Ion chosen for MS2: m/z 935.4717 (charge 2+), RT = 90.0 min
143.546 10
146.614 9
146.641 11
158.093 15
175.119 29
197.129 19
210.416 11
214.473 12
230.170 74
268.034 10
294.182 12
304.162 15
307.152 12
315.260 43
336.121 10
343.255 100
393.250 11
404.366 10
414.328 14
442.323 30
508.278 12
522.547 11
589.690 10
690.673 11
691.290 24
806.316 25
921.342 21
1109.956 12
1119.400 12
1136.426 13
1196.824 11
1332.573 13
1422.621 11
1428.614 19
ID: (tmt)-LVPPVVDDDEEEER
Probability correct: 99%
Mods: a TMT 6/10/11-plex tag on the N-terminus
Elemental formula: C77[13C]4H129N18[15N]O31
Calculated mass: 1868.9206 Da
Error: +4.4 ppm
Share of listed intensity explained: 70%
Cleavages seen: 7 of 13
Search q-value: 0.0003
Source protein: Sister chromatid cohesion protein PDS5 homolog B (Pds5b, Q4VA53)
Protein's organism: Mus musculus
Order not fixed by the main ion series: P3-D7
What each peak is:
143.546 10 none
146.614 9 none
146.641 11 none
158.093 15 y1-NH3
175.119 29 y1
197.129 19 internal VP
210.416 11 none
214.473 12 none
230.170 74 cleaved tag
268.034 10 none
294.182 12 internal VPP
304.162 15 y2
307.152 12 none
315.260 43 a1
336.121 10 none
343.255 100 b1
393.250 11 internal VPPV
404.366 10 none
414.328 14 a2
442.323 30 b2
508.278 12 internal PPVVD
522.547 11 none
589.690 10 none
690.673 11 none
691.290 24 y5
806.316 25 y6
921.342 21 y7
1109.956 12 none
1119.400 12 none
1136.426 13 none
1196.824 11 none
1332.573 13 none
1422.621 11 none
1428.614 19 y12

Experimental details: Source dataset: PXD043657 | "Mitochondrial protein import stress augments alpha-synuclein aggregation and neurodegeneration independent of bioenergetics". Sample origin: Mus musculus. Experimental condition: material: spinal cord, Triton X-100 insoluble fraction; extract: 0.5% Triton X-100 insoluble fraction. Digestion: trypsin. For these measurements the instrument was Orbitrap Fusion Lumos.